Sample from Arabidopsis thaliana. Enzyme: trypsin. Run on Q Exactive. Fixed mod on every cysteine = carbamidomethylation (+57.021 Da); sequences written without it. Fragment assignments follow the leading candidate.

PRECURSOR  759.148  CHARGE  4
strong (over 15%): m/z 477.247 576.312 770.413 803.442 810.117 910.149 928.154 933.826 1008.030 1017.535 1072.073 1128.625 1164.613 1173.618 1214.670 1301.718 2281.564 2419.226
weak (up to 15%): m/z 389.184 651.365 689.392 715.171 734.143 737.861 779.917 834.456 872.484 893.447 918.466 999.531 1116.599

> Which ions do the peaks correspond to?
477.247 -> y4, 576.312 -> y5 +V, 689.392 -> y6 +L, 803.442 -> y7 +N, 918.466 -> y8 +D, 1017.535 -> y9 +V, 1116.599 -> y10 +V, 1173.618 -> y11 +G, 1301.718 -> y12 +K, 651.365 -> y12^2+, 1008.030 -> y18^2+, 1072.073 -> y19^2+ +K, 1128.625 -> y20^2+ +L, 1214.670 -> y22^2+ +TA, 810.117 -> y22^3+, 910.149 -> y25^3+ +DNA, 933.826 -> y26^3+ +A, 999.531 -> y9-18, 770.413 -> y14-18^2+

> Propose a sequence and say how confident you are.
SFADNATALKTQLDQQKGVVDNLVSNTR (prob. 99%)

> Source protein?
Membrane-associated protein VIPP1, chloroplastic (VIPP1, O80796), residues 167 to 194 (other genes whose proteins hold it: 2).

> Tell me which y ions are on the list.
y4, y5, y6, y7, y8, y9, y10, y11, y12, y18, y19, y20, y22, y25 and y26.